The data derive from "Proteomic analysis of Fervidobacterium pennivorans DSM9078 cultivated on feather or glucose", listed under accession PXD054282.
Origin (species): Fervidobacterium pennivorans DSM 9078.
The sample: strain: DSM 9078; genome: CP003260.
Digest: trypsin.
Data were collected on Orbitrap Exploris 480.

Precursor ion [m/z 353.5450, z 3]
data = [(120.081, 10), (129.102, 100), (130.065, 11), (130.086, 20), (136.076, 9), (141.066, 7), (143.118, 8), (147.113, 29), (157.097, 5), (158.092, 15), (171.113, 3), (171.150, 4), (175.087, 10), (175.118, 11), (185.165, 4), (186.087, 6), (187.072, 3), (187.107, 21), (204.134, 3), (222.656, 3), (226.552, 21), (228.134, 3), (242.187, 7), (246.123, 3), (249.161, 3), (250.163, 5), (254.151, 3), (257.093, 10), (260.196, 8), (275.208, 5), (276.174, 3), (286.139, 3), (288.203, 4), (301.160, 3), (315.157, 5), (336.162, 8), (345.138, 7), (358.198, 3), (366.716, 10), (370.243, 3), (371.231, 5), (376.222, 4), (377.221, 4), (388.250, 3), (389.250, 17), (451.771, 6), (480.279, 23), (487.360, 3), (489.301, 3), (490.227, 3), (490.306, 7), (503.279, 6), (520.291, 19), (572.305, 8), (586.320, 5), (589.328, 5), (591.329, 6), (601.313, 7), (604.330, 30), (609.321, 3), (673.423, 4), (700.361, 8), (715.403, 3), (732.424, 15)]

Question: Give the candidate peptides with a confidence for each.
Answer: VGGLKTDQLK, 99%

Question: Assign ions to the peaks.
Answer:
a2	129.102
y1-NH3	130.086
GL-CO internal	143.118
y1	147.113
b2	157.097
GL internal	171.113
GGL internal	228.134
y2-H2O	242.187
y2	260.196
TDQ internal	345.138
y6++	366.716
y3-H2O	370.243
y3-NH3	371.231
y8++	451.771
y9++	480.279
y4	503.279
y5-H2O	586.320
y5	604.330
y6-NH3	715.403
y6	732.424

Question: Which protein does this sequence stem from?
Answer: Periplasmic protein involved in polysaccharide export (Ferpe_0100, H9U9R9), residues 373 to 382.

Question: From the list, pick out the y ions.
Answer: y1, y2, y4, y5, y6, y8 and y9.

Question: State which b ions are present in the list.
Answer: b2.

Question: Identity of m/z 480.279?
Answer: m/z 480.279, ion y9++, the last 9 residues (GGLKTDQLK), charge 2+.